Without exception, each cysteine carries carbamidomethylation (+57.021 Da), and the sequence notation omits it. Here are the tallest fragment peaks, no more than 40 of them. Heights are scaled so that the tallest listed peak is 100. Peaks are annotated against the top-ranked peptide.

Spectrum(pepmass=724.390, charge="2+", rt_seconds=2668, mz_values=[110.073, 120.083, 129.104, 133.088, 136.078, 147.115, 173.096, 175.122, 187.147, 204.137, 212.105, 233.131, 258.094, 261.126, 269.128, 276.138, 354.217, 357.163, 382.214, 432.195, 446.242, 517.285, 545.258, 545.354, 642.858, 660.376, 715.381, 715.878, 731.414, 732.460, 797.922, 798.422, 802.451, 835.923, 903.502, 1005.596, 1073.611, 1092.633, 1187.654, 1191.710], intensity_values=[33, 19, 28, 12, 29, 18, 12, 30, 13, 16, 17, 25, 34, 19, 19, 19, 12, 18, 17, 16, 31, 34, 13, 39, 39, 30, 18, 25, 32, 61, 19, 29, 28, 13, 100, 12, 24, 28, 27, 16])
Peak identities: 175.122 = y1 +R; 660.376 = y6; 731.414 = y7 +A; 802.451 = y8 +A; 903.502 = y9 +T; 1073.611 = y11 +GI; 1187.654 = y12 +N; 642.858 = y13++ +P; 261.126 = b2 +YP; 432.195 = b4 +NG; 357.163 = b3-H2O; 233.131 = a2; 715.381 = parent-H2O++; 715.878 = parent-NH3++; 173.096 = internal-TA; 212.105 = internal-PN; 269.128 = internal-PNG; 382.214 = internal-PNGI; 136.078 = Imm-Y
Potential peptides:
  YPNGITAAN[Deamidated]GLTVR (confident)
Modified residues: deamidation on N9
Chemical formula: C63H102N18O21
Explained intensity: 51%
Bonds covered: 9 of 13
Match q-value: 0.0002
Order not fixed by the main ion series: N9-V13

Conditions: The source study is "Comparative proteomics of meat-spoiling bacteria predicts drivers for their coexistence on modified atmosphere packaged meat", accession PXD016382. Sample details: material: bacterial cells; medium: meat simulation medium; time: exponential growth phase. The sample was digested using trypsin. Mass spectrometer: Q Exactive HF-X. Fragmentation method: HCD.